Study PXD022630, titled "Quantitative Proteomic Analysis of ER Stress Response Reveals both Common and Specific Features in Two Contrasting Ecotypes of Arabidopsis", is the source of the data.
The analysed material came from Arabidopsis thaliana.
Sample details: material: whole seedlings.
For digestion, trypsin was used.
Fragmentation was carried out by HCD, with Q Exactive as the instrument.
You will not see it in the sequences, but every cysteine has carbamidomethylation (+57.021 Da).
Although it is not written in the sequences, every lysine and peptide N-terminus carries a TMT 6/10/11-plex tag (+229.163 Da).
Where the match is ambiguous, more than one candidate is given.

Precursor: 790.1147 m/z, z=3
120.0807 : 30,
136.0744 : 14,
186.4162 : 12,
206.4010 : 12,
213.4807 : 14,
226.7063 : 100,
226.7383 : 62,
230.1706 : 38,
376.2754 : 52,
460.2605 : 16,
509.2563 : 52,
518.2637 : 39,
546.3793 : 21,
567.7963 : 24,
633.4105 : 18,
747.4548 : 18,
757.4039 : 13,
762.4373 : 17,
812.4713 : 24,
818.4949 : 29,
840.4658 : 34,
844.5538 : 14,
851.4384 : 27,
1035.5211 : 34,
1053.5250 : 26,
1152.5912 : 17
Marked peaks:
- y1 +K, 376.2754
- y3 +GI, 546.3793
- y4 +S, 633.4105
- y5 +N, 747.4548
- y6 +A, 818.4949
- b5, 851.4384
- b7 +TT, 1053.5250
- b8 +V, 1152.5912
- b7-H2O, 1035.5211
- imm(Y), 136.0744
- tag ion, 230.1706
Candidates:
#1 LYDTETTVLTALANSGIK | highly likely
Modified residues: only the fixed ones
Elemental formula: C100[13C]8H180N22[15N]2O34
Error: -3.4 ppm
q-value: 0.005